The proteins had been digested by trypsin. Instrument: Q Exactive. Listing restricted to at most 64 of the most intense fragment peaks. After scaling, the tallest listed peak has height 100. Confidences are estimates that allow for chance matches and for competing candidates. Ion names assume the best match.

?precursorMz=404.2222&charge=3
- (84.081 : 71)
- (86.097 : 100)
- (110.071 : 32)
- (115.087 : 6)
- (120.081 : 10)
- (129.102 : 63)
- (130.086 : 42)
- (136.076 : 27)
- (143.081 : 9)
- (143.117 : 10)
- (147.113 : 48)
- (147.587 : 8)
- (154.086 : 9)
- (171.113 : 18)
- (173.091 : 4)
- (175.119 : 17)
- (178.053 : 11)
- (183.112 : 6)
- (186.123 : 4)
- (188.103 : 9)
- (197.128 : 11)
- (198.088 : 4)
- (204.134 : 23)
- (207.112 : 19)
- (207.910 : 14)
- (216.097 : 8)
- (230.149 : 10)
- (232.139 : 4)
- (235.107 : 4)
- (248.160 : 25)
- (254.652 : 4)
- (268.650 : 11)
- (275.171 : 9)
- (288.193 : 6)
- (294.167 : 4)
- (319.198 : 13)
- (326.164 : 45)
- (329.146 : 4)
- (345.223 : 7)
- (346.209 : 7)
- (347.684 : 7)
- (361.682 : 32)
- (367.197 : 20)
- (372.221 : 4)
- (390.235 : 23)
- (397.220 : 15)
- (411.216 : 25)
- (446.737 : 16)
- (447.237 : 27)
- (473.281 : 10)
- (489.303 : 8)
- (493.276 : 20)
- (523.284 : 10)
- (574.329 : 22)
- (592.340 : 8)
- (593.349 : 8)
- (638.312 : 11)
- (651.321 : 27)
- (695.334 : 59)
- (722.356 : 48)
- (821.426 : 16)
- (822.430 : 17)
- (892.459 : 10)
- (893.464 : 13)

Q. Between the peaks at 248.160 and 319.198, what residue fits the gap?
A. The observed gap, 71.038, agrees with the residue mass of alanine (A), 71.037.

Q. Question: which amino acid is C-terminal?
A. It is lysine (K).

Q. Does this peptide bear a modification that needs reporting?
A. No modifications to list.

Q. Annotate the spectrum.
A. y1+ +K 147.113, y2+ +T 248.160, y3+ +A 319.198, y4+ +A 390.235, y5+ +V 489.303, b2+ +HR 294.167, b2++ 147.587, b4++ +IE 268.650, b5+ +D 651.321, b5++ 326.164, b6+ +A 722.356, b6++ 361.682, b7+ +V 821.426, b7++ 411.216, b8+ +A 892.459, b8++ 446.737, y1-H2O+ 129.102, y1-NH3+ 130.086, y2-H2O+ 230.149, y4-H2O+ 372.221, int AA-CO 115.087, int AA 143.081, int AV-CO 143.117, int AV 171.113, int AT 173.091, K-NH3 immonium 84.081, L/I immonium 86.097, H immonium 110.071

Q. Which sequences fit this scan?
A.
#1 HRIEDAVAATK | near certain
Likely interfering peptide: NTVFAAGK [z=2] - y2+ 204.134, b2+ 216.097, y3+ 275.171, y4+ 346.209, y5+ 493.276, y6+ 592.340